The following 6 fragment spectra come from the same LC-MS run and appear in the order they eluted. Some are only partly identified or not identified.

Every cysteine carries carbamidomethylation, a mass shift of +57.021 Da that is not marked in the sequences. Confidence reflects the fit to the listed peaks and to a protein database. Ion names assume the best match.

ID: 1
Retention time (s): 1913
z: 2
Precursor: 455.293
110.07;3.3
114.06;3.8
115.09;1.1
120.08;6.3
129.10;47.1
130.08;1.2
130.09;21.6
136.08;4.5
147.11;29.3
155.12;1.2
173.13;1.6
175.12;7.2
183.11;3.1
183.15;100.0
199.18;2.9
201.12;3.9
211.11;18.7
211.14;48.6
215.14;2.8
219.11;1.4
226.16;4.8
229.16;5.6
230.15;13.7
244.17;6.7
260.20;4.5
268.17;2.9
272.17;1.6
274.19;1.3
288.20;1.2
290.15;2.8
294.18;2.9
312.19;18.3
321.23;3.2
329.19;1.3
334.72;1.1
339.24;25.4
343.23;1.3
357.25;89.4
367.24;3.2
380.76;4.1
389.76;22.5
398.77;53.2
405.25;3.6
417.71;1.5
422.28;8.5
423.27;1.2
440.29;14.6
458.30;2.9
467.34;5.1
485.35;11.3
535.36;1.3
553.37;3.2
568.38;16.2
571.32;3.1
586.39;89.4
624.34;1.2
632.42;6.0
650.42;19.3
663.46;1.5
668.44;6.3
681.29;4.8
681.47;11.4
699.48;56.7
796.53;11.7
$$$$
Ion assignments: 147.11 y1 +K, 260.20 y2 +L, 357.25 y3 +P, 485.35 y4 +K, 586.39 y5 +T, 699.48 y6 +L, 796.53 y7 +P, 398.77 y7^2, 114.06 b1 +[Acetyl]-A, 211.11 b2 +P, 129.10 y1-18, 130.09 y1-17, 339.24 y3-18, 467.34 y4-18, 568.38 y5-18, 681.47 y6-18, 389.76 y7-18^2, 268.17 b5-18^2, 183.11 a2, 183.15 internal-PL-28, 211.14 internal-PL, 215.14 internal-LT, 226.16 internal-KP, 230.15 internal-TK, 294.18 internal-PLT-18, 312.19 internal-PLT, 343.23 internal-LTK, 440.29 internal-PLTK, 650.42 internal-PLTKPL
Best match: [Acetyl]-APLTKPLK - 0.99
Elemental formula: C43H76N10O11; Measured neutral mass: 908.571 Da

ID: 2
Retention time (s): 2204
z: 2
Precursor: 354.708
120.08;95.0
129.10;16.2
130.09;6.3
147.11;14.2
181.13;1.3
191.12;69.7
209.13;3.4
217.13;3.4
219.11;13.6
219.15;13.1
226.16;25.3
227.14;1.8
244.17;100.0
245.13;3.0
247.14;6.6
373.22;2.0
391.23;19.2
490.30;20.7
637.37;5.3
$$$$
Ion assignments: 147.11 y1 +K, 244.17 y2 +P, 391.23 y3 +F, 490.30 y4 +V, 637.37 y5 +F, 219.11 b2 +AF, 129.10 y1-18, 130.09 y1-17, 226.16 y2-18, 227.14 y2-17, 373.22 y3-18, 191.12 a2, 217.13 internal-FP-28, 219.15 internal-FV-28, 245.13 internal-FP, 247.14 internal-FV, 120.08 imm(F)
Best match: AFVFPK - 0.99
Elemental formula: C37H53N7O7; Measured neutral mass: 707.401 Da

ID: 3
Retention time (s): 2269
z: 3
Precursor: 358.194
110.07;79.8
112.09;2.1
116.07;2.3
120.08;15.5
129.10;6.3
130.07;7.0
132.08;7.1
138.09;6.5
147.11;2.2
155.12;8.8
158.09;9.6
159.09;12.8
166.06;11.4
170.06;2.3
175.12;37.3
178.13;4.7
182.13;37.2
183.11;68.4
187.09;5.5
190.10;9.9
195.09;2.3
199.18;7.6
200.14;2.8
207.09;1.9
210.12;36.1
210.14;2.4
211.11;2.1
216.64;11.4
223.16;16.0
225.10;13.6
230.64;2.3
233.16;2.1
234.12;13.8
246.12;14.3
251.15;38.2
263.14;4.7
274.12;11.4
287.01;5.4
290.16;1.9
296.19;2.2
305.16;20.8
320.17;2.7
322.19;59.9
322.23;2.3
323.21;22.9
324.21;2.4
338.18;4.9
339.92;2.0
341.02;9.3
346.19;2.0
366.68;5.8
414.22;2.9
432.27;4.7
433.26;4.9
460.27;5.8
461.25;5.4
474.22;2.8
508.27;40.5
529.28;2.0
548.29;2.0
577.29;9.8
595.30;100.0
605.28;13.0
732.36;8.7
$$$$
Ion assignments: 175.12 y1 +R, 322.19 y2 +F, 508.27 y3 +W, 595.30 y4 +S, 732.36 y5 +H, 366.68 y5^2, 158.09 y1-17, 305.16 y2-17, 246.12 y3-17^2, 577.29 y4-18, 414.22 y6-18^2, 210.12 b2-18, 211.11 b2-17, 323.21 b3-18, 460.27 b4-18, 461.25 b4-17, 230.64 b4-18^2, 200.14 a2, 207.09 internal-HS-18, 223.16 internal-LH-28, 225.10 internal-HS, 251.15 internal-LH, 274.12 internal-SW, 320.17 internal-LHS-18, 338.18 internal-LHS, 110.07 imm(H), 112.09 imm(R-17), 120.08 imm(F), 159.09 imm(W)
Best match: QVLHSWFR - 0.99
Elemental formula: C51H73N15O11; Measured neutral mass: 1071.560 Da

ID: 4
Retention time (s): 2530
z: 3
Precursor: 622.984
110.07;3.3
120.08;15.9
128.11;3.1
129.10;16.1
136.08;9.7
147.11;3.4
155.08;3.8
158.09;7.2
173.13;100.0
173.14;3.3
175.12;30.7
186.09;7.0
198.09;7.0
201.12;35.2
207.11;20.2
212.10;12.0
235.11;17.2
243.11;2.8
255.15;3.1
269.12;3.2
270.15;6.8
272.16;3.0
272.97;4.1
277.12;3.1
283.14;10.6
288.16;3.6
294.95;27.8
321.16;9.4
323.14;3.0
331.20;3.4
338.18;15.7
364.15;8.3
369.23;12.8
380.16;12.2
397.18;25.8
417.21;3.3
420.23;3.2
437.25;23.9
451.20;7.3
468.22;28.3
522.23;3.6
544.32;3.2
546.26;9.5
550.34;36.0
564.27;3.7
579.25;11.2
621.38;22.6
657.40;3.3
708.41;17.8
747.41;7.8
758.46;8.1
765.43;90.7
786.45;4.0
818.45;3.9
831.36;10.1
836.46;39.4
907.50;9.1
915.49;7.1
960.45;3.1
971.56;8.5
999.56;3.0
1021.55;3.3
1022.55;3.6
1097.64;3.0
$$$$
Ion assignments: 175.12 y1 +R, 338.18 y2 +Y, 437.25 y3 +V, 550.34 y4 +L, 621.38 y5 +A, 708.41 y6 +S, 765.43 y7 +G, 836.46 y8 +A, 907.50 y9 +A, 1021.55 y10 +N, 201.12 b2 +TV, 288.16 b3 +S, 564.27 b5 +FE, 960.45 b10, 158.09 y1-17, 321.16 y2-17, 420.23 y3-17, 747.41 y7-18, 818.45 y8-18, 270.15 b3-18, 417.21 b4-18, 546.26 b5-18, 173.13 a2, 155.08 internal-PG, 186.09 internal-AN, 207.11 internal-SF-28, 212.10 internal-PGG, 235.11 internal-SF, 243.11 internal-GAN, 272.16 internal-SAL, 277.12 internal-FE, 283.14 internal-PGGA, 364.15 internal-SFE, 397.18 internal-PGGAN, 468.22 internal-PGGANA, 120.08 imm(F), 136.08 imm(Y), 1022.55 y10 M+1
Best match: TVSFEPGGANAAGSALVYR - 0.99
Elemental formula: C82H127N23O27; Measured neutral mass: 1865.930 Da

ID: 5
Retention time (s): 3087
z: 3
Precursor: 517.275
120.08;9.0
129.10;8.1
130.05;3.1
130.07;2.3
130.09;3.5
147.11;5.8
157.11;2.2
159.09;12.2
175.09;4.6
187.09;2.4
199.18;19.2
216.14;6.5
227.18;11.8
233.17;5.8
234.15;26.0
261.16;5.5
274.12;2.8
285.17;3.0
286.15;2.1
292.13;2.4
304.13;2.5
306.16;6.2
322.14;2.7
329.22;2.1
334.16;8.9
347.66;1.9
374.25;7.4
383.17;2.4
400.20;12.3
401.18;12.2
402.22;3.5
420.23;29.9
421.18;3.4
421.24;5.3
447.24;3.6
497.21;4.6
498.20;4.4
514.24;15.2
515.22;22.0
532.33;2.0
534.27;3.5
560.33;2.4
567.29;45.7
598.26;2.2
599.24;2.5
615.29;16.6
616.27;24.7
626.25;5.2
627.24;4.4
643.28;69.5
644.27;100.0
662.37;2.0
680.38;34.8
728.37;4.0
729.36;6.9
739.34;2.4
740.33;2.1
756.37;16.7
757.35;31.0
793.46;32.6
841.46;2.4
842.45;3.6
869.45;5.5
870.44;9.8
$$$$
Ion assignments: 147.11 y1 +K, 234.15 y2 +S, 420.23 y3 +W, 567.29 y4 +F, 680.38 y5 +I, 793.46 y6 +L, 285.17 b2 +RQ, 400.20 b3 +D, 514.24 b4 +N, 643.28 b5 +E, 322.14 b5^2, 756.37 b6 +I, 869.45 b7 +L, 129.10 y1-18, 130.09 y1-17, 216.14 y2-18, 662.37 y5-18, 383.17 b3-17, 497.21 b4-17, 626.25 b5-17, 739.34 b6-17, 615.29 a5, 728.37 a6, 841.46 a7, 199.18 internal-IL-28, 227.18 internal-IL, 233.17 internal-IF-28, 261.16 internal-IF, 274.12 internal-WS, 306.16 internal-FW-28, 334.16 internal-FW, 374.25 internal-LIF, 447.24 internal-IFW, 534.27 internal-IFWS, 560.33 internal-LIFW, 120.08 imm(F), 159.09 imm(W)
Best match: RQDNEILIFWSK selected as M+1 - 0.65; or RQDN[Deamidated]EILIFWSK - 0.15; or RQ[Deamidated]DNEILIFWSK - 0.10
Measured neutral mass: 1548.803 Da (M+1 peak)

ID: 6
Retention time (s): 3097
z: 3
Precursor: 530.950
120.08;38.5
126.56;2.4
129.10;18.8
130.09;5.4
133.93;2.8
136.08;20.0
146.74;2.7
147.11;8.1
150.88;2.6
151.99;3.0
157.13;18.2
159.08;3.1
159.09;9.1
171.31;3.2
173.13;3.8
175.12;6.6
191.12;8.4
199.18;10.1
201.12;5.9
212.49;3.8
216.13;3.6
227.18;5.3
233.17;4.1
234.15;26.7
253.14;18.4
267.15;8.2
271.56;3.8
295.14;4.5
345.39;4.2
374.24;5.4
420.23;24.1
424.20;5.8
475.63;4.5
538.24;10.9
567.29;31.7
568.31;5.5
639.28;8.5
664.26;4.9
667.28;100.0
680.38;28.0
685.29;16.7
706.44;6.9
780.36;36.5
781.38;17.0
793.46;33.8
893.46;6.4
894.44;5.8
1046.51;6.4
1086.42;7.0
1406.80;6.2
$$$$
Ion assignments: 147.11 y1 +K, 234.15 y2 +S, 420.23 y3 +W, 567.29 y4 +F, 680.38 y5 +I, 793.46 y6 +L, 685.29 b5, 129.10 y1-18, 130.09 y1-17, 216.13 y2-18, 424.20 b3-18, 538.24 b4-18, 667.28 b5-18, 780.36 b6-18, 893.46 b7-18, 199.18 internal-IL-28, 227.18 internal-IL, 374.24 internal-LIF, 120.08 imm(F), 159.09 imm(W)
Best match: [Acetyl]-RQDNEILIFWSK - 0.99
Elemental formula: C73H111N19O21; Measured neutral mass: 1589.828 Da

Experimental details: The origin of the sample is Homo sapiens. Digestion of the proteins employed trypsin. The peptide ions were fragmented by HCD.